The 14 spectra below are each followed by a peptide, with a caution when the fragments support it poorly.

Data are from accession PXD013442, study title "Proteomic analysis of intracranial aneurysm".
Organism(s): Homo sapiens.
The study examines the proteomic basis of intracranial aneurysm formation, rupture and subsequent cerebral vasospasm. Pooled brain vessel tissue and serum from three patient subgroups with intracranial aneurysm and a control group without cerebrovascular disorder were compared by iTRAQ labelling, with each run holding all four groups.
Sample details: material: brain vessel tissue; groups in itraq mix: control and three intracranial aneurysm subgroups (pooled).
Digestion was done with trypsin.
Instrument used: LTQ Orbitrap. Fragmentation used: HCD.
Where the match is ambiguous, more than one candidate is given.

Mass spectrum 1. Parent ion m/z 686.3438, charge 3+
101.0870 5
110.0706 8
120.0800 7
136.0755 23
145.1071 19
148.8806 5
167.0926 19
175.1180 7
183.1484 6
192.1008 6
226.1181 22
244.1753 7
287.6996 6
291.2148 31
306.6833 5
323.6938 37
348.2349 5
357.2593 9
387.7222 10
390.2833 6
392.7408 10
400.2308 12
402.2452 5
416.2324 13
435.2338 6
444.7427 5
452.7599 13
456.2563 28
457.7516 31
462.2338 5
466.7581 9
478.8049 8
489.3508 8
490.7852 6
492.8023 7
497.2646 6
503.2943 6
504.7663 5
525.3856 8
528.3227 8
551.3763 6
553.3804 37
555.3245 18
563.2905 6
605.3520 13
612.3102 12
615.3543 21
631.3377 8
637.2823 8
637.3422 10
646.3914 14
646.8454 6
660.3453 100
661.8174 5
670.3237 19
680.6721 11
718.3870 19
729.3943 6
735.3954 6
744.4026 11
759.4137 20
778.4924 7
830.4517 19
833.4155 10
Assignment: [iTRAQ4plex]-NK[iTRAQ4plex]DQGTYEDYVE[Dehydrated]GLR (85%)
Mods: an iTRAQ 4-plex tag on the N-terminus, an iTRAQ 4-plex tag on K2 and dehydration on E12 | Monoisotopic mass: 2056.0105 Da | Matched intensity: 29% | Bond coverage: 9 of 14
Annotation: y1+ +R (175.1180), y4+ +E[Dehydrated]GL (456.2563), y5+ +V (555.3245), y6+ +Y (718.3870), y7+ +D (833.4155), b3++ +[iTRAQ4plex]-NK[iTRAQ4plex]D (323.6938), b4++ +Q (387.7222), b5++ +G (416.2324), b6++ +T (466.7581), b9++ +YED (670.3237), b6-H2O++ (457.7516), b9-NH3++ (661.8174), precursor-NH3+++ (680.6721), imm. Y (136.0755)

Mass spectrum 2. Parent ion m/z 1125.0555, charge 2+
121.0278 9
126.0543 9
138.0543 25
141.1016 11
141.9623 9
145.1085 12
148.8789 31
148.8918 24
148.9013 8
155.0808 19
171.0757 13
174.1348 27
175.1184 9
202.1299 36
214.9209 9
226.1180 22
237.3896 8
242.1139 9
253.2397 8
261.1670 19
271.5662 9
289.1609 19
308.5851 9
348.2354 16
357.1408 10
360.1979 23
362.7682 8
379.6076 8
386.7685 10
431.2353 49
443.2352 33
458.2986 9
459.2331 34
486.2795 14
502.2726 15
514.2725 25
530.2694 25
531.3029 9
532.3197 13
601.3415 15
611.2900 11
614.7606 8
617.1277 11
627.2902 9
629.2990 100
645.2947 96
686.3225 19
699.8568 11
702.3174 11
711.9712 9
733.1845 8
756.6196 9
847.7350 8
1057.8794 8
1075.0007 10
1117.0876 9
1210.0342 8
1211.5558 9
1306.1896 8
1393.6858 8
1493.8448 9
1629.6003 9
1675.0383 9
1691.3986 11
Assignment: [iTRAQ4plex]-GSPGADGPAGAP[Oxidation]GTP[Oxidation]GPQGIAGQR (30%)
Annotation: y1+ +R (175.1184), y3+ +GQ (360.1979), y4+ +A (431.2353), y6+ +GI (601.3415), b1+ +[iTRAQ4plex]-G (202.1299), b2+ +S (289.1609), b4+ +PG (443.2352), b5+ +A (514.2725), b6+ +D (629.2990), b7+ +G (686.3225), b6-H2O+ (611.2900), a1+ (174.1348), a2+ (261.1670), a5+ (486.2795), internal-PGA (226.1180), internal-SPG (242.1139), cleaved tag (145.1085)

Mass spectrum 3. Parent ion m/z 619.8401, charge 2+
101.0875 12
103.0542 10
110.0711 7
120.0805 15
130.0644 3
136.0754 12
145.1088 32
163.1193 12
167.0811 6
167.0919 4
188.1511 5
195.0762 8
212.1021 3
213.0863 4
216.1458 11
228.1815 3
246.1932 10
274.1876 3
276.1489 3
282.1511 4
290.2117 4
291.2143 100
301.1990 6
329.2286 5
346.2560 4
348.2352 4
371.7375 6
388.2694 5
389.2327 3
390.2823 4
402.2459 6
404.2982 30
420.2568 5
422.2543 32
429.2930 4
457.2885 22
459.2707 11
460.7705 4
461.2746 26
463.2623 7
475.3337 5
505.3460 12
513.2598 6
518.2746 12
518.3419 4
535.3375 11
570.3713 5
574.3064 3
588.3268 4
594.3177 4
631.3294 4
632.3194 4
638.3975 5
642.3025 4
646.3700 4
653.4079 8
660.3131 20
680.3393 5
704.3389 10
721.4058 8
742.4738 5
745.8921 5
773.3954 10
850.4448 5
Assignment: [iTRAQ4plex]-MLEE[Carbamidomethyl]IMK[iTRAQ4plex] (90%)
Mods: an iTRAQ 4-plex tag on the N-terminus, carbamidomethylation on E4 and an iTRAQ 4-plex tag on K7 | Monoisotopic mass: 1237.6654 Da | Matched intensity: 36% | Bond coverage: 6 of 6
Annotation: y1+ +K[iTRAQ4plex] (291.2143), y2+ +M (422.2543), y3+ +I (535.3375), y4+ +E[Carbamidomethyl] (721.4058), y5+ +E (850.4448), b1+ +[iTRAQ4plex]-M (276.1489), b2+ +L (389.2327), b3+ +E (518.2746), b4+ +E[Carbamidomethyl] (704.3389), y1-NH3+ (274.1876), cleaved tag (145.1088)

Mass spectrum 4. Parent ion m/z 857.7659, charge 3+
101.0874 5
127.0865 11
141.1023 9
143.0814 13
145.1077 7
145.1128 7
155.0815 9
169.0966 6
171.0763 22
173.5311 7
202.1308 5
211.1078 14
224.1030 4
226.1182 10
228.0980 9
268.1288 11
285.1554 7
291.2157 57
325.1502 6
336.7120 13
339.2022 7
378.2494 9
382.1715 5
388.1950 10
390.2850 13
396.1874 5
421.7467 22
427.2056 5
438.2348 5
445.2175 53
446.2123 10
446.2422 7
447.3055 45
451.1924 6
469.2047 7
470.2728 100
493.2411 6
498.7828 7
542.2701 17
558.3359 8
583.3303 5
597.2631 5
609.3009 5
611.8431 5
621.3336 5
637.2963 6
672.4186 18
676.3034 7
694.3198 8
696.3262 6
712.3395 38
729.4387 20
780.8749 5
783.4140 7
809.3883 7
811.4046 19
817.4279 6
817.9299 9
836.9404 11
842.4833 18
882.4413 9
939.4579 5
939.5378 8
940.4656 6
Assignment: [iTRAQ4plex]-GEGGPP[Oxidation]GVAGPP[Oxidation]GGSGPAGPP[Oxidation]GPQGVK[iTRAQ4plex] (65%) or [iTRAQ4plex]-GEGGPP[Oxidation]GVAGPPGGSGP[Oxidation]AGPP[Oxidation]GPQGVK[iTRAQ4plex] (5%)
The peaks do not settle the modification site.
Annotation (best match): y1+ +K[iTRAQ4plex] (291.2157), y2+ +V (390.2850), y3+ +G (447.3055), y5+ +PQ (672.4186), y5++ (336.7120), y6+ +G (729.4387), y7+ +P[Oxidation] (842.4833), y7++ (421.7467), y8+ +P (939.5378), y8++ (470.2728), y9++ +G (498.7828), b1+ +[iTRAQ4plex]-G (202.1308), b3+ +EG (388.1950), b4+ +G (445.2175), b5+ +P (542.2701), b7+ +P[Oxidation]G (712.3395), b8+ +V (811.4046), b9+ +A (882.4413), b10+ +G (939.4579), y4-NH3+ (558.3359), b4-H2O+ (427.2056), a8+ (783.4140), internal-GP-CO (127.0865), internal-PA-CO (141.1023), internal-P[Oxidation]G-CO (143.0814), internal-GP (155.0815), internal-PA (169.0966), internal-P[Oxidation]G (171.0763), internal-PP[Oxidation] (211.1078), internal-PQ (226.1182), internal-P[Oxidation]GG (228.0980), internal-GPP[Oxidation] (268.1288), internal-QGV (285.1554), internal-GGPP[Oxidation] (325.1502), internal-P[Oxidation]GPQ (396.1874), internal-PP[Oxidation]GVA (438.2348), internal-PP[Oxidation]GGSG (469.2047), internal-PP[Oxidation]GPQ (493.2411), cleaved tag (145.1077)

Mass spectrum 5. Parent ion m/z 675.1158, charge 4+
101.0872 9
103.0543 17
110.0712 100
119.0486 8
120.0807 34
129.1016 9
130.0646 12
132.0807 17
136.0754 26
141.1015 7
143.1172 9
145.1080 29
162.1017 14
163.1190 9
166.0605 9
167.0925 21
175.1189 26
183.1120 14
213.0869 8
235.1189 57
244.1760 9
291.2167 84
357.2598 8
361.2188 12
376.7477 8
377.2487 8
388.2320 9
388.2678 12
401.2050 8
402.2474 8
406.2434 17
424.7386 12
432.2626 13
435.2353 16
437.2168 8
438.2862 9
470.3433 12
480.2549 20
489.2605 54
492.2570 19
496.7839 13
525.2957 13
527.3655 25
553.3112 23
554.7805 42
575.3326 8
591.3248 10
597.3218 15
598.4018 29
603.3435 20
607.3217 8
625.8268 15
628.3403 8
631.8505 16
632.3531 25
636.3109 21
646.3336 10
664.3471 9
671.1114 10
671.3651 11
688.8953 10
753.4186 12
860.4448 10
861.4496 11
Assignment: [iTRAQ4plex]-VILGAHQEVNLEPH[Carbamidomethyl]VQEIEVSR (35%) or [iTRAQ4plex]-VILGAHQE[Carbamidomethyl]VNLEPHVQEIEVSR (25%) or [iTRAQ4plex]-VILGAH[Carbamidomethyl]QEVNLEPHVQEIEVSR (10%)
The peaks do not settle the modification site.
Annotation (best match): y1+ +R (175.1189), y3+ +VS (361.2188), y5+ +IE (603.3435), y7+ +QE (860.4448), y8++ +V (480.2549), y10++ +PH[Carbamidomethyl] (625.8268), b1+ +[iTRAQ4plex]-V (244.1760), b2+ +I (357.2598), b3+ +L (470.3433), b4+ +G (527.3655), b5+ +A (598.4018), b7++ +HQ (432.2626), b8++ +E (496.7839), b14-NH3++ (861.4496), imm. H (110.0712), cleaved tag (145.1080)

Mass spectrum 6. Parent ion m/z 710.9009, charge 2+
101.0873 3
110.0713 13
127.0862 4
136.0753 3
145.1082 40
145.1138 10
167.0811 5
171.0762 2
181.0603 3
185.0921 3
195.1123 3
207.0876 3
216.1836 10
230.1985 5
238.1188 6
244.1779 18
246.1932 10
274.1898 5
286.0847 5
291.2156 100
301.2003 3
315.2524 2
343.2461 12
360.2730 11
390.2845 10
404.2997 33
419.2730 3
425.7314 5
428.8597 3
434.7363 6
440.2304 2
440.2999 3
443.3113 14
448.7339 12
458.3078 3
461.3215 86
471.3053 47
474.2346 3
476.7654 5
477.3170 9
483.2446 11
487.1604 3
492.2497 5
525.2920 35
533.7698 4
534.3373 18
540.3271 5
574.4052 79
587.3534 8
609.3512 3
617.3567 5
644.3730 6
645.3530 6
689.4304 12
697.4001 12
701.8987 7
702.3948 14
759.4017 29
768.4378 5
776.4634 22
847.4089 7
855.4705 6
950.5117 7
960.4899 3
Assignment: [iTRAQ4plex]-VVQC[Propionamide]SDLGLK[iTRAQ4plex] (90%)
Mods: an iTRAQ 4-plex tag on the N-terminus, propionamide on C4 and an iTRAQ 4-plex tag on K10 | Monoisotopic mass: 1419.7999 Da | Matched intensity: 63% | Bond coverage: 9 of 9
Annotation: y1+ +K[iTRAQ4plex] (291.2156), y2+ +L (404.2997), y3+ +G (461.3215), y4+ +L (574.4052), y5+ +D (689.4304), y6+ +S (776.4634), y7+ +C[Propionamide] (950.5117), b1+ +[iTRAQ4plex]-V (244.1779), b2+ +V (343.2461), b3+ +Q (471.3053), b4+ +C[Propionamide] (645.3530), b6+ +SD (847.4089), b7+ +L (960.4899), y1-NH3+ (274.1898), a1+ (216.1836), a2+ (315.2524), a3+ (443.3113), a4+ (617.3567), precursor-H2O++ (701.8987), precursor-NH3++ (702.3948), cleaved tag (145.1082)

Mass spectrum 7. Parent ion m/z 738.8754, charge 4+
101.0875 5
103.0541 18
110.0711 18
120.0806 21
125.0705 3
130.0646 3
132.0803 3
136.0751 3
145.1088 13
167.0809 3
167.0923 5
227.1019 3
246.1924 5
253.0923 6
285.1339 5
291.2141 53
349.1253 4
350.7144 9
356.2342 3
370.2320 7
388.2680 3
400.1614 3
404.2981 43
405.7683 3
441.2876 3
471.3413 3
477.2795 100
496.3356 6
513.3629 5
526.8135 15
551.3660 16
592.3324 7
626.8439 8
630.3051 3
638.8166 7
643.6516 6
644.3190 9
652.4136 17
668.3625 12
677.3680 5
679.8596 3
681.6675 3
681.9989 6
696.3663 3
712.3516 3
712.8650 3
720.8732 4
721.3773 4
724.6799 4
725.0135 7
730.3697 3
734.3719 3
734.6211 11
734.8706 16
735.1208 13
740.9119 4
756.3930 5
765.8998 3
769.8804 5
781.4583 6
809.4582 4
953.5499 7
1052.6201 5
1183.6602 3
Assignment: [iTRAQ4plex]-LVRPEVDVMC[Propionamide]TAFHDNEETFLK[iTRAQ4plex] (70%)
Annotation: y1+ +K[iTRAQ4plex] (291.2141), y2+ +L (404.2981), y3+ +F (551.3660), y4+ +T (652.4136), y5+ +E (781.4583), y9++ (638.8166), y10++ +F (712.3516), b3+ +[iTRAQ4plex]-LVR (513.3629), b5++ +PE (370.2320), b7+ +VD (953.5499), b7++ (477.2795), b8+ +V (1052.6201), b8++ (526.8135), b9+ +M (1183.6602), b9++ (592.3324), b15+++ (643.6516), b16+++ +N (681.6675), b17+++ +E (724.6799), y9-NH3++ (630.3051), b3-NH3+ (496.3356), b11-H2O++ (720.8732), b12-H2O++ (756.3930), precursor-H2O++++ (734.3719), precursor-NH3++++ (734.6211), internal-PE (227.1019), internal-HD (253.0923), internal-FH (285.1339), internal-FHD (400.1614), imm. H (110.0711), imm. F (120.0806), cleaved tag (145.1088), b16+++ 13C (681.9989), b11-H2O++ 13C (721.3773), b17+++ 13C (725.0135), precursor-NH3++++ 13C (734.8706), precursor-NH3++++ 13C2 (735.1208)

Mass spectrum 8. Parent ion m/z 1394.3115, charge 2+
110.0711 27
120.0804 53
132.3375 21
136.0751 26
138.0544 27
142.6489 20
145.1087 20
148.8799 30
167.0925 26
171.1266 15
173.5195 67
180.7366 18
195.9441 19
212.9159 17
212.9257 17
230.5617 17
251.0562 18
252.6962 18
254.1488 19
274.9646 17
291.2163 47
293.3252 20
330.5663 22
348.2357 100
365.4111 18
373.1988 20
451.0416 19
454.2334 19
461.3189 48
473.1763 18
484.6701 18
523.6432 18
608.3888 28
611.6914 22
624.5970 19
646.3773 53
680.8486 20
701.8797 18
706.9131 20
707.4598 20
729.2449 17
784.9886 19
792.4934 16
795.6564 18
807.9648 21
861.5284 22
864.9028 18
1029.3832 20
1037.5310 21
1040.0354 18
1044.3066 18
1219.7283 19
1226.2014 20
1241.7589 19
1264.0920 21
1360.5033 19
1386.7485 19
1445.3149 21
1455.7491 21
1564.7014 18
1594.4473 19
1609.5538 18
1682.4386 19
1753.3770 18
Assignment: [iTRAQ4plex]-DK[iTRAQ4plex]NALQNIILYHLTPGVFIGK[iTRAQ4plex] with an M+1 precursor (45%) or [iTRAQ4plex]-DK[iTRAQ4plex]NALQN[Deamidated]IILYHLTPGVFIGK[iTRAQ4plex] (20%) or [iTRAQ4plex]-DK[iTRAQ4plex]NALQ[Deamidated]NIILYHLTPGVFIGK[iTRAQ4plex] (10%)
A deamidated peptide is hard to tell from a heavier isotope of the unmodified one.
Annotation (best match): y1+ +K[iTRAQ4plex] (291.2163), y2+ +G (348.2357), y3+ +I (461.3189), y4+ +F (608.3888), y5+ +V (707.4598), y7+ +PG (861.5284), b3+ +[iTRAQ4plex]-DK[iTRAQ4plex]N (646.3773), internal-PGV (254.1488), imm. H (110.0711), imm. F (120.0804), imm. Y (136.0751), cleaved tag (145.1087)

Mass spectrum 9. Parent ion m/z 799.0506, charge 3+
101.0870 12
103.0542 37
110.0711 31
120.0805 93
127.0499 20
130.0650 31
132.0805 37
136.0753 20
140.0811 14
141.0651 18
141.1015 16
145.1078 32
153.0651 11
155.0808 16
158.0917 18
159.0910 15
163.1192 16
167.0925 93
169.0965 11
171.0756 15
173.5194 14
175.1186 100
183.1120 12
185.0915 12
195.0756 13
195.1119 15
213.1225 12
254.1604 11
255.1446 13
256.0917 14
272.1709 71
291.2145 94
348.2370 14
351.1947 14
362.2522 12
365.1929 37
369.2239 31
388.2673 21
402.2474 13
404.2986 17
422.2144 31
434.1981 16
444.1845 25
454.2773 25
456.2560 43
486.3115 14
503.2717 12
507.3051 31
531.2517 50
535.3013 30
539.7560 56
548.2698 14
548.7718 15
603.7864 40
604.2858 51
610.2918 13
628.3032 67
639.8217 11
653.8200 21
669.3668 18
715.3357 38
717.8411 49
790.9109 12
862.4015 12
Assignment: [iTRAQ4plex]-YGGLH[Carbamidomethyl]FSDQVEVFSPPGSDR (65%) or [iTRAQ4plex]-YGGLHFSD[Carbamidomethyl]QVEVFSPPGSDR (5%)
The peaks do not settle the modification site.
Annotation (best match): y1+ +R (175.1186), y4+ +GSD (434.1981), y5+ +P (531.2517), y6+ +P (628.3032), y7+ +S (715.3357), y8+ +F (862.4015), b2+ +[iTRAQ4plex]-YG (365.1929), b3+ +G (422.2144), b4+ +L (535.3013), b8++ (539.7560), b9++ +Q (603.7864), b11++ +VE (717.8411), y1-NH3+ (158.0917), y6-H2O+ (610.2918), a4+ (507.3051), imm. H (110.0711), imm. F (120.0805), imm. Y (136.0753), cleaved tag (145.1078), b9++ 13C (604.2858)

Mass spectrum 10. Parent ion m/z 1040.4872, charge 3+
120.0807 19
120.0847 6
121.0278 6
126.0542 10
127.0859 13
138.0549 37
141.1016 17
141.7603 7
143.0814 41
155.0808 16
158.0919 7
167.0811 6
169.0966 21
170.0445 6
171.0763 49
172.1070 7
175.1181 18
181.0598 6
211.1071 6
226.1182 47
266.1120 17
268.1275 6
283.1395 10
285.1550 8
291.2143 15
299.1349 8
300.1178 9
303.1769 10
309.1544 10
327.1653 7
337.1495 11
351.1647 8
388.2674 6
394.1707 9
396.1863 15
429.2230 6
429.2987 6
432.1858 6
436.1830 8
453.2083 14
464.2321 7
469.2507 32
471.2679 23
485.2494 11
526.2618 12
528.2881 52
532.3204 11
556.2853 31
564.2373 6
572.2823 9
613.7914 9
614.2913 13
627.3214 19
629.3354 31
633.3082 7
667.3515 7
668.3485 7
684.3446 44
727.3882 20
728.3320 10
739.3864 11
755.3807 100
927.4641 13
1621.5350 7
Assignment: [iTRAQ4plex]-GP[Oxidation]P[Oxidation]GAAGAP[Oxidation]GPQGFQGPAGEP[Oxidation]GEP[Oxidation]GQTGPAGAR (35%)
Annotation: y1+ +R (175.1181), y3+ +GA (303.1769), y5+ +PA (471.2679), y6+ +G (528.2881), y7+ +T (629.3354), y10+ +P[Oxidation]GQ (927.4641), y10++ (464.2321), y13++ +P[Oxidation]GE (613.7914), b4+ (485.2494), b5+ +A (556.2853), b6+ +A (627.3214), b7+ +G (684.3446), b8+ +A (755.3807), y1-NH3+ (158.0919), y8-H2O+ (739.3864), a8+ (727.3882), internal-GPA (226.1182), internal-P[Oxidation]GP (268.1275), internal-GPQ (283.1395), internal-P[Oxidation]GQ (299.1349), internal-GEP[Oxidation] (300.1178), internal-TGPA (327.1653), internal-P[Oxidation]GPQ (396.1863), internal-P[Oxidation]GPQG (453.2083), imm. F (120.0807), y13++ 13C (614.2913)

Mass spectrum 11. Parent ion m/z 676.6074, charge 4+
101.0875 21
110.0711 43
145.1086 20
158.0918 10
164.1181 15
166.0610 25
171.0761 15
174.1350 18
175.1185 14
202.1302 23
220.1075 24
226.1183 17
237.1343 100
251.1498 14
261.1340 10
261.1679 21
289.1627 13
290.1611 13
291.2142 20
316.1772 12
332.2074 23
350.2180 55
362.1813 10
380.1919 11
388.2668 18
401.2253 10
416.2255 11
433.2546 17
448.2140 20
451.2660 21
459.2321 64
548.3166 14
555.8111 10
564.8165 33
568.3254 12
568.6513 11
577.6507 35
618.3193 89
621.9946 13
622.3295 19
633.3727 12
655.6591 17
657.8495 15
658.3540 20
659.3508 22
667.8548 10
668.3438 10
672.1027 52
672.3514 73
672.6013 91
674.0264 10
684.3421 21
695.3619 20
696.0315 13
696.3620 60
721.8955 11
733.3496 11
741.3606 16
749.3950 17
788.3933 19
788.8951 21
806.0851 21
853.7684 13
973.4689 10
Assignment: [iTRAQ4plex]-GSP[Oxidation]GP[Oxidation]QGVK[iTRAQ4plex]GESGK[iTRAQ4plex]P[Oxidation]GANGLSGER (40%)
Annotation: y1+ +R (175.1185), y4+ +SGE (448.2140), y6+ +GL (618.3193), y10+ (973.4689), y13++ +SGK[iTRAQ4plex] (695.3619), y15++ +GE (788.3933), b1+ +[iTRAQ4plex]-G (202.1302), b2+ +S (289.1627), b4+ +P[Oxidation]G (459.2321), b9++ (564.8165), b11++ +GE (657.8495), b14+++ +SGK[iTRAQ4plex] (577.6507), b18+++ (696.0315), y1-NH3+ (158.0918), b9-H2O++ (555.8111), a1+ (174.1350), a2+ (261.1679), precursor-H2O++++ (672.1027), precursor-NH3++++ (672.3514), cleaved tag (145.1086), b11++ 13C (658.3540), precursor-NH3++++ 13C (672.6013), y15++ 13C (788.8951)

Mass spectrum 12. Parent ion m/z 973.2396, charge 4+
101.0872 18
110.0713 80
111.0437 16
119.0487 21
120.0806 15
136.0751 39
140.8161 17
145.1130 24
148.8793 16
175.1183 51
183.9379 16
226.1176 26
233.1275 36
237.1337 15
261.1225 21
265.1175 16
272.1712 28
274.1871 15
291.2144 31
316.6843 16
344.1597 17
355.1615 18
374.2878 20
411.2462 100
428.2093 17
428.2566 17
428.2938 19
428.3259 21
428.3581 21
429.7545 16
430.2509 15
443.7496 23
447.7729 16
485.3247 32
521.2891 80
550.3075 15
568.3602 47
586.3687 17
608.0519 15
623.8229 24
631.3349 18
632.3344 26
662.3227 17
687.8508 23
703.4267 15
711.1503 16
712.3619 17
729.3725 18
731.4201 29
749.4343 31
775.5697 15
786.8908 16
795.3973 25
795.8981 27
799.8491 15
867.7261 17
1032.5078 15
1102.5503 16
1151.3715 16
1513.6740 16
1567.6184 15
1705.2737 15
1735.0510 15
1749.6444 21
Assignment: [iTRAQ4plex]-IVQTYHVNM[Oxidation]AGTNPYTTITPQEIN[Deamidated]GK[iTRAQ4plex]WDHVR with an M+1 precursor (85%)
Mods: an iTRAQ 4-plex tag on the N-terminus, oxidation on M9, deamidation on N24 and an iTRAQ 4-plex tag on K26 | Monoisotopic mass: 3887.9508 Da | Matched intensity: 59% | Bond coverage: 13 of 30
Annotation: y1+ +R (175.1183), y2+ +V (274.1871), y3+ +H (411.2462), y5+ +WD (712.3619), y7++ +GK[iTRAQ4plex] (521.2891), b3+ +[iTRAQ4plex]-IVQ (485.3247), b4+ +T (586.3687), b5+ +Y (749.4343), b6++ +H (443.7496), b8++ +VN (550.3075), b9++ +M[Oxidation] (623.8229), b11++ +AG (687.8508), b13++ +TN (795.3973), b4-H2O+ (568.3602), b5-H2O+ (731.4201), b12-H2O++ (729.3725), b13-NH3++ (786.8908), internal-PQ (226.1176), internal-PY-CO (233.1275), internal-HV (237.1337), internal-PY (261.1225), internal-TY (265.1175), internal-AGTN (344.1597), internal-PQE (355.1615), internal-N[Deamidated]GK[iTRAQ4plex]W (631.3349), imm. H (110.0713), imm. Y (136.0751), internal-N[Deamidated]GK[iTRAQ4plex]W 13C (632.3344), b13++ 13C (795.8981)

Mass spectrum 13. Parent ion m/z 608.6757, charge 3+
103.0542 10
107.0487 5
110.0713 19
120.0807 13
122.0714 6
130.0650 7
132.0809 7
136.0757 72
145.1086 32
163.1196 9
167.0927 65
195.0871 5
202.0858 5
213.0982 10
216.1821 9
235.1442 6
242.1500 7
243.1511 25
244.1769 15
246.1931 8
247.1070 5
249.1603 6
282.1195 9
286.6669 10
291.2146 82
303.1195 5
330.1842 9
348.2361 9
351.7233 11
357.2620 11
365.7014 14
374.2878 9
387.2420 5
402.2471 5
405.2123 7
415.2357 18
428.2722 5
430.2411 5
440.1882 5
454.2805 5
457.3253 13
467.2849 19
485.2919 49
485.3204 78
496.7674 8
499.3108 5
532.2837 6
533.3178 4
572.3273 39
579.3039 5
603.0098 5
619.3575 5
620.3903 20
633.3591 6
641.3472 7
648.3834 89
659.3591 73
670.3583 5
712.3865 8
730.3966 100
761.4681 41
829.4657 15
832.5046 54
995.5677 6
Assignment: [iTRAQ4plex]-VIQYLAYVASSH[Carbamidomethyl]K[iTRAQ4plex] (90%)
Mods: an iTRAQ 4-plex tag on the N-terminus, carbamidomethylation on H12 and an iTRAQ 4-plex tag on K13 | Monoisotopic mass: 1823.0185 Da | Matched intensity: 80% | Bond coverage: 12 of 12
Annotation: y1+ +K[iTRAQ4plex] (291.2146), y2+ +H[Carbamidomethyl] (485.2919), y2++ (243.1511), y3+ +S (572.3273), y3++ (286.6669), y4+ +S (659.3591), y4++ (330.1842), y5+ +A (730.3966), y5++ (365.7014), y6+ +V (829.4657), y6++ (415.2357), y7++ +Y (496.7674), y8++ +A (532.2837), y10++ +YL (670.3583), b1+ +[iTRAQ4plex]-V (244.1769), b2+ +I (357.2620), b3+ +Q (485.3204), b4+ +Y (648.3834), b5+ +L (761.4681), b6+ +A (832.5046), b7+ +Y (995.5677), y2-H2O+ (467.2849), y4-H2O+ (641.3472), y5-H2O+ (712.3865), a1+ (216.1821), a3+ (457.3253), a4+ (620.3903), precursor-NH3+++ (603.0098), internal-IQ (242.1500), internal-SH[Carbamidomethyl] (282.1195), internal-IQY (405.2123), internal-ASSH[Carbamidomethyl] (440.1882), imm. H (110.0713), imm. Y (136.0757), cleaved tag (145.1086)

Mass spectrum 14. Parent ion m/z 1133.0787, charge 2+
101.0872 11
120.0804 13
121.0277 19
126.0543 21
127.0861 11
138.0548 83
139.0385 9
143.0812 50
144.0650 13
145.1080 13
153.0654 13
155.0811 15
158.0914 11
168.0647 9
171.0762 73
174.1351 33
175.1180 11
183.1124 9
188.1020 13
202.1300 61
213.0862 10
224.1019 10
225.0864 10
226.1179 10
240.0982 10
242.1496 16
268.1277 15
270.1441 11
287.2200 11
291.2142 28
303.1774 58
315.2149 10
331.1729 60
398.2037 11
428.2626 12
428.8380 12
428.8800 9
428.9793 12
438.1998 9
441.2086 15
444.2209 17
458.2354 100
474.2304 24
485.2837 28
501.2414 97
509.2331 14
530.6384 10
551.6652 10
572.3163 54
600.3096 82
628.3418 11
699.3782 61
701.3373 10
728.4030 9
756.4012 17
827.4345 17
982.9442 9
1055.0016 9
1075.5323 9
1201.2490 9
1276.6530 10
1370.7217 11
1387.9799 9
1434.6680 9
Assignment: [iTRAQ4plex]-GEP[Oxidation]GVVGAVGTAGPSGPSGLPGER (40%)
Annotation: y1+ +R (175.1180), y4+ +PGE (458.2354), y6+ +GL (628.3418), b1+ +[iTRAQ4plex]-G (202.1300), b2+ +E (331.1729), b3+ +P[Oxidation] (444.2209), b4+ +G (501.2414), b5+ +V (600.3096), b6+ +V (699.3782), b7+ +G (756.4012), b8+ +A (827.4345), y1-NH3+ (158.0914), y4-NH3+ (441.2086), a1+ (174.1351), a2+ (303.1774), a5+ (572.3163), a7+ (728.4030), internal-GP-CO (127.0861), internal-P[Oxidation]G-CO (143.0812), internal-GP (155.0811), internal-P[Oxidation]G (171.0762), internal-AGP (226.1179), internal-P[Oxidation]GV (270.1441), cleaved tag (145.1080)